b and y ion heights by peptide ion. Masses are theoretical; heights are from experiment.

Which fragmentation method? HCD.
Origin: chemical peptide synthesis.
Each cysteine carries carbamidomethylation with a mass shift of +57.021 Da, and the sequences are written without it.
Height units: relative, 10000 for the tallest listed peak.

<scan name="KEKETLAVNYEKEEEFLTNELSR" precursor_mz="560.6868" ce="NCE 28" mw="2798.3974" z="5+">
<data>
<pt mz="175.119" I="3562" assignment="y1"/>
<pt mz="258.145" I="642" assignment="b2"/>
<pt mz="262.151" I="4214" assignment="y2"/>
<pt mz="360.188" I="1603" assignment="y6^2+"/>
<pt mz="375.235" I="7065" assignment="y3"/>
<pt mz="400.729" I="753" assignment="b7^2+"/>
<pt mz="416.730" I="773" assignment="y7^2+"/>
<pt mz="450.263" I="1691" assignment="b8^2+"/>
<pt mz="504.278" I="6758" assignment="y4"/>
<pt mz="507.285" I="1840" assignment="b9^2+"/>
<pt mz="607.635" I="4290" assignment="b15^3+"/>
<pt mz="618.321" I="8442" assignment="y5"/>
<pt mz="653.338" I="1722" assignment="b11^2+"/>
<pt mz="656.658" I="2401" assignment="b16^3+"/>
<pt mz="717.385" I="1373" assignment="b12^2+"/>
<pt mz="719.368" I="7227" assignment="y6"/>
<pt mz="728.035" I="1067" assignment="b18^3+"/>
<pt mz="800.451" I="1342" assignment="b7"/>
<pt mz="832.452" I="952" assignment="y7"/>
<pt mz="846.428" I="2620" assignment="b14^2+"/>
<pt mz="910.949" I="10000" assignment="b15^2+"/>
<pt mz="984.483" I="3953" assignment="b16^2+"/>
</data>
</scan>

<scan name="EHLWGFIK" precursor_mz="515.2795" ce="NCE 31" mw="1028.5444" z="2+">
<data>
<pt mz="147.113" I="6055" assignment="y1"/>
<pt mz="260.197" I="2954" assignment="y2"/>
<pt mz="267.109" I="10000" assignment="b2"/>
<pt mz="380.193" I="4380" assignment="b3"/>
<pt mz="407.265" I="969" assignment="y3"/>
<pt mz="450.758" I="5781" assignment="y7^2+"/>
<pt mz="464.287" I="5171" assignment="y4"/>
<pt mz="566.272" I="354" assignment="b4"/>
<pt mz="623.294" I="1393" assignment="b5"/>
<pt mz="650.366" I="8740" assignment="y5"/>
<pt mz="763.450" I="9551" assignment="y6"/>
<pt mz="770.362" I="2788" assignment="b6"/>
<pt mz="883.446" I="466" assignment="b7"/>
<pt mz="900.509" I="187" assignment="y7"/>
</data>
</scan>

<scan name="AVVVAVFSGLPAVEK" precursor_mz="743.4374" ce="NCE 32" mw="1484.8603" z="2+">
<data>
<pt mz="147.113" I="1547" assignment="y1"/>
<pt mz="171.113" I="4773" assignment="b2"/>
<pt mz="270.181" I="8574" assignment="b3"/>
<pt mz="276.155" I="1129" assignment="y2"/>
<pt mz="357.213" I="277" assignment="y7^2+"/>
<pt mz="369.250" I="3765" assignment="b4"/>
<pt mz="375.224" I="808" assignment="y3"/>
<pt mz="440.287" I="5063" assignment="b5"/>
<pt mz="446.261" I="291" assignment="y4"/>
<pt mz="474.263" I="201" assignment="y9^2+"/>
<pt mz="539.355" I="1036" assignment="b6"/>
<pt mz="543.314" I="10000" assignment="y5"/>
<pt mz="656.398" I="847" assignment="y6"/>
<pt mz="713.419" I="2942" assignment="y7"/>
<pt mz="800.451" I="3472" assignment="y8"/>
<pt mz="947.520" I="5781" assignment="y9"/>
<pt mz="1046.588" I="3037" assignment="y10"/>
<pt mz="1216.694" I="1081" assignment="y12"/>
<pt mz="1315.762" I="413" assignment="y13"/>
</data>
</scan>

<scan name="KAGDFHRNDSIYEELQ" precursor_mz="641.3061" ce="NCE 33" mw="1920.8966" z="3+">
<data>
<pt mz="147.076" I="10000" assignment="y1"/>
<pt mz="200.139" I="135" assignment="b2"/>
<pt mz="257.161" I="64" assignment="b3"/>
<pt mz="260.160" I="1816" assignment="y2"/>
<pt mz="372.188" I="660" assignment="b4"/>
<pt mz="463.733" I="45" assignment="b8^2+"/>
<pt mz="518.246" I="44" assignment="y4"/>
<pt mz="519.256" I="113" assignment="b5"/>
<pt mz="521.247" I="576" assignment="b9^2+"/>
<pt mz="564.763" I="1277" assignment="b10^2+"/>
<pt mz="621.305" I="2408" assignment="b11^2+"/>
<pt mz="656.315" I="107" assignment="b6"/>
<pt mz="702.836" I="1890" assignment="b12^2+"/>
<pt mz="767.358" I="2869" assignment="b13^2+"/>
<pt mz="812.416" I="97" assignment="b7"/>
<pt mz="831.879" I="2957" assignment="b14^2+"/>
<pt mz="833.379" I="207" assignment="y13^2+"/>
<pt mz="888.421" I="452" assignment="b15^2+"/>
<pt mz="1041.486" I="200" assignment="b9"/>
<pt mz="1110.495" I="96" assignment="y9"/>
<pt mz="1128.518" I="105" assignment="b10"/>
<pt mz="1241.602" I="240" assignment="b11"/>
<pt mz="1404.666" I="44" assignment="b12"/>
</data>
</scan>

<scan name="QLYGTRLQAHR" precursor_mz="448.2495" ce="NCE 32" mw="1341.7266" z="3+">
<data>
<pt mz="156.593" I="34" assignment="y2^2+"/>
<pt mz="175.119" I="2396" assignment="y1"/>
<pt mz="192.111" I="29" assignment="y3^2+"/>
<pt mz="242.150" I="226" assignment="b2"/>
<pt mz="256.140" I="12" assignment="y4^2+"/>
<pt mz="312.178" I="252" assignment="y2"/>
<pt mz="312.682" I="31" assignment="y5^2+"/>
<pt mz="360.195" I="68" assignment="b6^2+"/>
<pt mz="383.215" I="577" assignment="y3"/>
<pt mz="390.733" I="333" assignment="y6^2+"/>
<pt mz="405.213" I="62" assignment="b3"/>
<pt mz="441.257" I="943" assignment="y7^2+"/>
<pt mz="469.768" I="8647" assignment="y8^2+"/>
<pt mz="511.274" I="427" assignment="y4"/>
<pt mz="551.299" I="10000" assignment="y9^2+"/>
<pt mz="584.815" I="59" assignment="b10^2+"/>
<pt mz="607.841" I="987" assignment="y10^2+"/>
<pt mz="624.358" I="490" assignment="y5"/>
<pt mz="719.383" I="92" assignment="b6"/>
<pt mz="832.468" I="21" assignment="b7"/>
</data>
</scan>

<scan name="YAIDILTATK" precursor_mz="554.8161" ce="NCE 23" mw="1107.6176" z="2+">
<data>
<pt mz="147.113" I="304" assignment="y1"/>
<pt mz="235.108" I="10000" assignment="b2"/>
<pt mz="248.160" I="346" assignment="y2"/>
<pt mz="319.198" I="477" assignment="y3"/>
<pt mz="323.710" I="16" assignment="y6^2+"/>
<pt mz="348.192" I="1429" assignment="b3"/>
<pt mz="420.245" I="1411" assignment="y4"/>
<pt mz="437.766" I="2198" assignment="y8^2+"/>
<pt mz="463.219" I="1248" assignment="b4"/>
<pt mz="473.284" I="142" assignment="y9^2+"/>
<pt mz="533.329" I="1991" assignment="y5"/>
<pt mz="576.303" I="723" assignment="b5"/>
<pt mz="646.413" I="1393" assignment="y6"/>
<pt mz="689.387" I="305" assignment="b6"/>
<pt mz="761.440" I="5308" assignment="y7"/>
<pt mz="790.435" I="70" assignment="b7"/>
<pt mz="861.472" I="59" assignment="b8"/>
<pt mz="874.524" I="7544" assignment="y8"/>
<pt mz="945.562" I="1519" assignment="y9"/>
<pt mz="962.519" I="53" assignment="b9"/>
</data>
</scan>

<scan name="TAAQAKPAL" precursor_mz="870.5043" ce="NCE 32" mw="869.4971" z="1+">
<data>
<pt mz="173.092" I="4006" assignment="b2"/>
<pt mz="244.129" I="3806" assignment="b3"/>
<pt mz="300.192" I="2681" assignment="y3"/>
<pt mz="372.188" I="6924" assignment="b4"/>
<pt mz="428.287" I="3982" assignment="y4"/>
<pt mz="443.225" I="10000" assignment="b5"/>
<pt mz="571.320" I="2412" assignment="b6"/>
<pt mz="739.410" I="1354" assignment="b8"/>
</data>
</scan>

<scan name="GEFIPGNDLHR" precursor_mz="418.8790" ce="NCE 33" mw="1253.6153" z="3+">
<data>
<pt mz="156.593" I="178" assignment="y2^2+"/>
<pt mz="175.119" I="4194" assignment="y1"/>
<pt mz="187.071" I="4004" assignment="b2"/>
<pt mz="213.135" I="400" assignment="y3^2+"/>
<pt mz="312.178" I="2125" assignment="y2"/>
<pt mz="327.670" I="406" assignment="y5^2+"/>
<pt mz="334.140" I="1720" assignment="b3"/>
<pt mz="356.180" I="638" assignment="y6^2+"/>
<pt mz="404.707" I="9062" assignment="y7^2+"/>
<pt mz="425.262" I="3398" assignment="y3"/>
<pt mz="540.289" I="1429" assignment="y4"/>
<pt mz="654.332" I="2883" assignment="y5"/>
<pt mz="711.353" I="10000" assignment="y6"/>
<pt mz="808.406" I="5786" assignment="y7"/>
</data>
</scan>

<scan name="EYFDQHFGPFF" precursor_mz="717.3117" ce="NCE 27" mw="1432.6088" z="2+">
<data>
<pt mz="166.086" I="10000" assignment="y1"/>
<pt mz="293.113" I="3943" assignment="b2"/>
<pt mz="313.155" I="3611" assignment="y2"/>
<pt mz="410.207" I="2710" assignment="y3"/>
<pt mz="467.229" I="903" assignment="y4"/>
<pt mz="561.238" I="572" assignment="b9^2+"/>
<pt mz="571.259" I="969" assignment="y9^2+"/>
<pt mz="614.297" I="782" assignment="y5"/>
<pt mz="751.356" I="1560" assignment="y6"/>
<pt mz="879.415" I="1589" assignment="y7"/>
<pt mz="994.442" I="4858" assignment="y8"/>
<pt mz="1024.416" I="1722" assignment="b8"/>
<pt mz="1141.510" I="6567" assignment="y9"/>
<pt mz="1268.537" I="580" assignment="b10"/>
</data>
</scan>

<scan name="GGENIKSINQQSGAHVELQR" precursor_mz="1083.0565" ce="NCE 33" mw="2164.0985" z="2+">
<data>
<pt mz="115.050" I="387" assignment="b2"/>
<pt mz="175.119" I="3669" assignment="y1"/>
<pt mz="244.093" I="2369" assignment="b3"/>
<pt mz="303.178" I="2126" assignment="y2"/>
<pt mz="358.136" I="6885" assignment="b4"/>
<pt mz="416.262" I="4446" assignment="y3"/>
<pt mz="471.220" I="5386" assignment="b5"/>
<pt mz="545.304" I="6084" assignment="y4"/>
<pt mz="599.315" I="760" assignment="b6"/>
<pt mz="644.373" I="3276" assignment="y5"/>
<pt mz="686.347" I="3816" assignment="b7"/>
<pt mz="781.432" I="6851" assignment="y6"/>
<pt mz="783.903" I="540" assignment="y14^2+"/>
<pt mz="799.431" I="2625" assignment="b8"/>
<pt mz="847.950" I="7612" assignment="y15^2+"/>
<pt mz="852.469" I="1481" assignment="y7"/>
<pt mz="904.492" I="920" assignment="y16^2+"/>
<pt mz="909.490" I="4424" assignment="y8"/>
<pt mz="913.474" I="774" assignment="b9"/>
<pt mz="961.514" I="3069" assignment="y17^2+"/>
<pt mz="996.522" I="6621" assignment="y9"/>
<pt mz="1041.532" I="826" assignment="b10"/>
<pt mz="1124.581" I="4365" assignment="y10"/>
<pt mz="1252.639" I="3545" assignment="y11"/>
<pt mz="1366.682" I="10000" assignment="y12"/>
<pt mz="1479.766" I="3079" assignment="y13"/>
<pt mz="1521.740" I="605" assignment="b15"/>
<pt mz="1566.798" I="8843" assignment="y14"/>
<pt mz="1694.893" I="1735" assignment="y15"/>
</data>
</scan>

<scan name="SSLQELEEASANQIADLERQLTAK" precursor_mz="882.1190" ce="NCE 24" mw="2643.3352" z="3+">
<data>
<pt mz="147.113" I="831" assignment="y1"/>
<pt mz="175.071" I="316" assignment="b2"/>
<pt mz="288.155" I="788" assignment="b3"/>
<pt mz="416.214" I="1775" assignment="b4"/>
<pt mz="545.257" I="2539" assignment="b5"/>
<pt mz="658.341" I="2350" assignment="b6"/>
<pt mz="750.412" I="1370" assignment="y13^2+"/>
<pt mz="785.931" I="2329" assignment="y14^2+"/>
<pt mz="787.383" I="2262" assignment="b7"/>
<pt mz="829.447" I="4700" assignment="y15^2+"/>
<pt mz="864.966" I="5049" assignment="y16^2+"/>
<pt mz="929.487" I="6538" assignment="y17^2+"/>
<pt mz="994.008" I="10000" assignment="y18^2+"/>
<pt mz="1050.550" I="7324" assignment="y19^2+"/>
<pt mz="1115.072" I="6602" assignment="y20^2+"/>
<pt mz="1179.101" I="1981" assignment="y21^2+"/>
</data>
</scan>